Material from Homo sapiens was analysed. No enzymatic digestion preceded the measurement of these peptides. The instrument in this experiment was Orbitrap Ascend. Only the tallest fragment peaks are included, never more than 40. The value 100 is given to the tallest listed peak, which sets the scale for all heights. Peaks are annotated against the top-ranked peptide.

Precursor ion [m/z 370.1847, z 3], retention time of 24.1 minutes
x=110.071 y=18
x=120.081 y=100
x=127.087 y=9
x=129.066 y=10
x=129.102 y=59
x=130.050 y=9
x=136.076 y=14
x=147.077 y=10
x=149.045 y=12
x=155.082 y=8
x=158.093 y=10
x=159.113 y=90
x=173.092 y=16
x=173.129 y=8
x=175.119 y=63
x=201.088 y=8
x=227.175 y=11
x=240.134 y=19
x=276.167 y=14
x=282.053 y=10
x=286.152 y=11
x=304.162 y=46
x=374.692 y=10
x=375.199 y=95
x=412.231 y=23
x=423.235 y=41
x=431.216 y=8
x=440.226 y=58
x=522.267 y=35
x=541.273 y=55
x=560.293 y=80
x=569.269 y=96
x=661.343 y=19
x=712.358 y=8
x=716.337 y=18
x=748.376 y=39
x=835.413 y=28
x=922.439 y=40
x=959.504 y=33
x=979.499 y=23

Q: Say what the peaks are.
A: immonium H (110.071), immonium F (120.081), y1-NH3 (158.093), a2 (159.113), y1 (175.119), y2 (276.167), y6^2 (374.692), y3 (423.235), y4 (560.293), y5 (661.343), y6 (748.376), y7 (835.413), y8 (922.439)

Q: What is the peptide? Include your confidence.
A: SVSSSTHFTR (confident, 99%)